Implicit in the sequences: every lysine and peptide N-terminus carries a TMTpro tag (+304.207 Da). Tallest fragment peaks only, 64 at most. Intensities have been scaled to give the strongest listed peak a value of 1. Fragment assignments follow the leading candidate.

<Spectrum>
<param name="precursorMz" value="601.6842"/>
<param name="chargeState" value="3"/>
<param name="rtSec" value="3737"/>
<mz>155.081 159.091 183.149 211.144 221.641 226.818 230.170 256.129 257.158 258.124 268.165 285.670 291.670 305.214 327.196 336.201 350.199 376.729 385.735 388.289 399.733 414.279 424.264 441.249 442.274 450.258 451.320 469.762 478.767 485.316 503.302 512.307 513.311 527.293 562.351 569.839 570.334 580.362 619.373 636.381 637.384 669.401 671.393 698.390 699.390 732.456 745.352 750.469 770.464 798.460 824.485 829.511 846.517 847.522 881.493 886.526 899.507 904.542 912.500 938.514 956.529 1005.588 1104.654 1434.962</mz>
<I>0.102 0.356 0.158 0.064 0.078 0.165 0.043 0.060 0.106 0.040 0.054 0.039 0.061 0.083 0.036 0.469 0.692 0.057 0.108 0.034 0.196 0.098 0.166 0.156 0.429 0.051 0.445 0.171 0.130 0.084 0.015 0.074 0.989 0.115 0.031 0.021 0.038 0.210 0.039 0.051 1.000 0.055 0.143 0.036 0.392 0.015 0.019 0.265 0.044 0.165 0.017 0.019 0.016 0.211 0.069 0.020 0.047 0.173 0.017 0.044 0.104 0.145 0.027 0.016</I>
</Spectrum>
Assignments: 451.320: y1, 580.362: y2, 637.384: y3, 750.469: y4, 847.522: y5, 424.264: y5^2, 904.542: y6, 1005.588: y7, 503.302: y7^2, 1104.654: y8, 442.274: b1, 221.641: b1^2, 513.311: b2, 257.158: b2^2, 699.390: b3, 350.199: b3^2, 798.460: b4, 399.733: b4^2, 899.507: b5, 450.258: b5^2, 956.529: b6, 478.767: b6^2, 527.293: b7^2, 562.351: y2-H2O, 619.373: y3-H2O, 732.456: y4-H2O, 829.511: y5-H2O, 886.526: y6-H2O, 881.493: b5-H2O, 441.249: b5-H2O^2, 938.514: b6-H2O, 469.762: b6-H2O^2, 414.279: a1, 485.316: a2, 671.393: a3, 770.464: a4, 155.081: internal-GP, 183.149: internal-PL-CO, 211.144: internal-PL, 256.129: internal-TGP, 258.124: internal-AW, 268.165: internal-GPL, 159.091: imm. W, 305.214: tag ion
Candidate: HAWVTGPLGEK (prob. 99%)
Mods: only the fixed ones | Chemical formula: C71[13C]14H133N17[15N]4O21 | Share of listed intensity explained: 85% | Backbone bonds with an ion: 10 of 10 | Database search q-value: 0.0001 | Stretches of unproven order: none

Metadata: Digestion: trypsin. The instrument used was Orbitrap Fusion Lumos.